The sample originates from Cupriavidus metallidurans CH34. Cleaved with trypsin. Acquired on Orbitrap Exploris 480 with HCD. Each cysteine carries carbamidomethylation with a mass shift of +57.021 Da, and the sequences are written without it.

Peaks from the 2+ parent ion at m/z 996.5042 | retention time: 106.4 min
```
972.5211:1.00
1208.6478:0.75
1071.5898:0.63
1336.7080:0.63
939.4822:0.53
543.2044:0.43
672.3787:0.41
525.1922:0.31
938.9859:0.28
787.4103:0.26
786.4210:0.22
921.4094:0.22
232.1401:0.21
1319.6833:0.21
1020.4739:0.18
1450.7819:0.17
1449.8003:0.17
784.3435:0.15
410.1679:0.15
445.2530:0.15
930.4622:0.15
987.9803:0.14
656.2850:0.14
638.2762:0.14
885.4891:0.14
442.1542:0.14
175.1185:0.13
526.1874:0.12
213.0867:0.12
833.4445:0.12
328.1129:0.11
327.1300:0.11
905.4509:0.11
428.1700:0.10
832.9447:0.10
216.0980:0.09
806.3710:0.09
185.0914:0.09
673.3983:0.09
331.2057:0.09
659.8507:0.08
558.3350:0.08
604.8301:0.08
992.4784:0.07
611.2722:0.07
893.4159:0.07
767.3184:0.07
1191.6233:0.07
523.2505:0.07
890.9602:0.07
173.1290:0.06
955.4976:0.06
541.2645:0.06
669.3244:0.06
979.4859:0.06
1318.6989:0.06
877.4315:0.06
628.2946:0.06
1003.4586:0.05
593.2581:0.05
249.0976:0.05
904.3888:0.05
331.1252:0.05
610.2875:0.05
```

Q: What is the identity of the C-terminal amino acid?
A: The residue is arginine (R).

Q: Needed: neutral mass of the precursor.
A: Taking the proton mass 1.00728 off the m/z and then multiplying by 2 gives 1990.994 Da.

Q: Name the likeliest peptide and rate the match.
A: DPDNTIQHVSVNNLNVGR (90%)

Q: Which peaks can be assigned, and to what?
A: y9 = 972.5211; y11 = 1208.6478; y10 = 1071.5898; y12 = 1336.7080; y17²⁺ isotope = 939.4822; b5 = 543.2044; y6 = 672.3787; b5-H2O = 525.1922; y17²⁺ = 938.9859; y7 = 786.4210; b8 = 921.4094; y2 = 232.1401; y12-NH3 = 1319.6833; b9 = 1020.4739; y13 = 1449.8003; b7 = 784.3435; y4 = 445.2530; y17-NH3²⁺ = 930.4622; precursor-NH3²⁺ = 987.9803; b6 = 656.2850; b6-H2O = 638.2762; y8 = 885.4891; b4 = 442.1542; y1 = 175.1185; b2 = 213.0867; y15²⁺ isotope = 833.4445; b3 = 328.1129; int. PDN = 327.1300; y15²⁺ = 832.9447; int. NT = 216.0980; a2 = 185.0914; y3 = 331.2057; y12-H2O²⁺ = 659.8507; y5 = 558.3350; y11²⁺ = 604.8301; a9 = 992.4784; a8 = 893.4159; b7-NH3 = 767.3184; y11-NH3 = 1191.6233; y9-NH3 = 955.4976; int. PDNTI = 541.2645; int. PDNTIQ = 669.3244; y12-H2O = 1318.6989; a6 = 628.2946; int. DNT = 331.1252

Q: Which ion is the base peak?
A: m/z 972.5211 is y9: the last 9 residues (SVNNLNVGR), charge 1+.

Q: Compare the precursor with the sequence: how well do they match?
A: The calculated m/z is 996.4983, so the error is +5.9 ppm.